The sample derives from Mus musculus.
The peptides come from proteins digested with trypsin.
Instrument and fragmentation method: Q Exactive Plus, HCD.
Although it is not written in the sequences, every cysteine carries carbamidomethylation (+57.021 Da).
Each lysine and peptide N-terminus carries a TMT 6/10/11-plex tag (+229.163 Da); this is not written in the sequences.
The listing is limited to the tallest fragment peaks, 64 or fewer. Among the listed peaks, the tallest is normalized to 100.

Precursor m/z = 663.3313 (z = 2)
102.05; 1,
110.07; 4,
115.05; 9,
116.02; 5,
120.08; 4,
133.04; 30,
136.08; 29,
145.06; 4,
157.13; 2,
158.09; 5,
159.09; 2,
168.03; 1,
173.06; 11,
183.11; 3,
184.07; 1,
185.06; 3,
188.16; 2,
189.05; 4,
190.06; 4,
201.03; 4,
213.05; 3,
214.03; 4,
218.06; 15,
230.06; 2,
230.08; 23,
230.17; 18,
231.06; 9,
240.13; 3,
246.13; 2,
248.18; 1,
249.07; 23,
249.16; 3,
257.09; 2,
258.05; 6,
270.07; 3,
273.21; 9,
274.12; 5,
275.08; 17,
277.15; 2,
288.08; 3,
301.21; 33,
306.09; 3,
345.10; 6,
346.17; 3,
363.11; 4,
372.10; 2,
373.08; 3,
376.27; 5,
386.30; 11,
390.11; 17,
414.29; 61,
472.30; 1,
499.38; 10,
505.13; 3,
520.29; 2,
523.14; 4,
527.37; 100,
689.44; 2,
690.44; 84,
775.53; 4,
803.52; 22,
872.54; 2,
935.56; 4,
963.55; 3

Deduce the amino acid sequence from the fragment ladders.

The precursor's neutral mass is 1324.648 Da, given m/z 663.3313 and charge 2+.

Series: y; read from: C-terminus; start: water plus a proton (19.018):
y2 249.07: +230.05 = maybe D + D
y3 306.09: +57.02 = G
y4 363.11: +57.02 = G
y5 523.14: +160.03 = C(+57.02)
From the last y ion to the whole peptide (MH+): 802.52 = a gap of unknown composition

b ions read from the N-terminal end; the starting point is a proton (1.007):
b1 301.21: +300.20 = A with the terminal +229.16
b2 414.29: +113.08 = L/I
b3 527.37: +113.08 = L/I
b4 690.44: +163.07 = Y
b5 803.52: +113.08 = L/I
b6 963.55: +160.03 = C(+57.02)

Partial sequence: ALLYLCGG<gap 230.05>. L stands for leucine or isoleucine, which have the same mass.

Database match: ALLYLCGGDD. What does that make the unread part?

The gap of 230.05 is DD, calculated 230.054.
Peptide mass: 1324.654 Da (calculated).

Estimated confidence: high, 99%
What each peak is: 115.05: internal-GG | 133.04: Imm-C(cam) | 136.08: Imm-Y | 145.06: internal-GD-CO | 173.06: internal-GD | 190.06: internal-CG-CO | 218.06: internal-CG | 230.08: internal-GGD | 230.17: cleaved tag | 231.06: y2-H2O | 246.13: internal-LC-CO | 249.07: y2 | 249.16: internal-LY-CO | 273.21: a1 | 274.12: internal-LC | 275.08: internal-CGG | 277.15: internal-LY | 288.08: y3-H2O | 301.21: b1 | 306.09: y3 | 345.10: y4-H2O | 363.11: y4 | 386.30: a2 | 390.11: internal-CGGD | 414.29: b2 | 499.38: a3 | 505.13: y5-H2O | 523.14: y5 | 527.37: b3 | 690.44: b4 | 775.53: a5 | 803.52: b5 | 935.56: a6 | 963.55: b6